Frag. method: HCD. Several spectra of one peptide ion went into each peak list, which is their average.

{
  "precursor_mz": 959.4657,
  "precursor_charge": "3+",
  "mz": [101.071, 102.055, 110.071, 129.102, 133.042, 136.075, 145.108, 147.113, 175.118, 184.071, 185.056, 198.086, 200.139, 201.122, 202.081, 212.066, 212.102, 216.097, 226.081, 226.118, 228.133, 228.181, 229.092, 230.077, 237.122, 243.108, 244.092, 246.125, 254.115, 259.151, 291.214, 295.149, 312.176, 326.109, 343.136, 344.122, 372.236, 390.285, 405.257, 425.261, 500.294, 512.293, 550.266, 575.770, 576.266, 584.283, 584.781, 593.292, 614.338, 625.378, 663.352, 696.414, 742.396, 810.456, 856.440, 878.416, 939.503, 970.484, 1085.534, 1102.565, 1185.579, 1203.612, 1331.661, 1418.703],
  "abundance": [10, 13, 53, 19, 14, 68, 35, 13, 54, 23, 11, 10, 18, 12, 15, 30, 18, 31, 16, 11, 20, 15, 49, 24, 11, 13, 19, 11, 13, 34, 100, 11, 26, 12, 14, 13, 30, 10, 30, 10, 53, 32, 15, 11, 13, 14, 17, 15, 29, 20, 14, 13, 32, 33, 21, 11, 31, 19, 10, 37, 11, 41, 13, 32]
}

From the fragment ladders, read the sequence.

The neutral mass is 2875.375 Da for the 3+ precursor at m/z 959.4657.

Series: y; read from: C-terminus; start: water plus a proton (19.018):
y1 175.118: +156.100 = R
y2 312.176: +137.058 = H
y3 425.261: +113.085 = L/I
y4 512.293: +87.032 = S
y5 625.378: +113.085 = L/I
y6 696.414: +71.036 = A
y7 810.456: +114.042 = N
y8 939.503: +129.047 = E
y9 1102.565: +163.062 = Y
y10 1203.612: +101.047 = T
y11 1331.661: +128.049 = Q
y12 1418.703: +87.042 = S
MH+ exceeds the last y ion by 1457.68, corresponding to a gap that this step does not resolve

The b-ion series, read from the N-terminus, with a start of 1.007 (one proton):
b1 259.151: +258.144 = N with the terminal +144.10
b2 372.236: +113.085 = L/I
b3 500.294: +128.058 = Q
b4 614.338: +114.044 = N
b5 742.396: +128.058 = Q
b6 856.440: +114.044 = N
b7 970.484: +114.044 = N
b9 1185.579: +215.095 = maybe N + T, or Q + S; order not shown

Given the precursor mass, the b ion at 1185.579 and the y ion at 1418.703 break bonds that are 273.11 apart: maybe S + W; order not shown

So far the sequence reads (itraq4)-NLQNQNN[215.095][273.11]SQTYENALSLHR, with masses in place of the unread parts. Leu and Ile weigh the same, so both are written L.

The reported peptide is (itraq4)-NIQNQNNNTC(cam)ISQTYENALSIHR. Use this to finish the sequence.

Gap 215.095 -> NT (215.091)
Gap 273.11 -> C(cam)I (273.115)
Its calculated mass is 2875.375 Da, and the precursor gives 2875.375.

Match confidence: almost certain
Fragment annotation: y1 (175.118), y2 (312.176), y3 (425.261), y4 (512.293), y5 (625.378), y6 (696.414), y7 (810.456), y8 (939.503), y9 (1102.565), y10 (1203.612), y11 (1331.661), y12 (1418.703), b1 (259.151), b2 (372.236), b3 (500.294), b4 (614.338), b5 (742.396), b6 (856.440), b7 (970.484), b9 (1185.579), y2-NH3 (295.149), y9-NH3 (1085.534), int(NT-H2O) (198.086), int(IS) (201.122), int(NT) (216.097), int(EN-H2O) (226.081), int(NN) (229.092), int(QN) (243.108), int(EN) (244.092), int(NNN) (343.136), imm(Q) (101.071), imm(E) (102.055), imm(H) (110.071), imm(C(cam)) (133.042), imm(Y) (136.075), intact tag (145.108)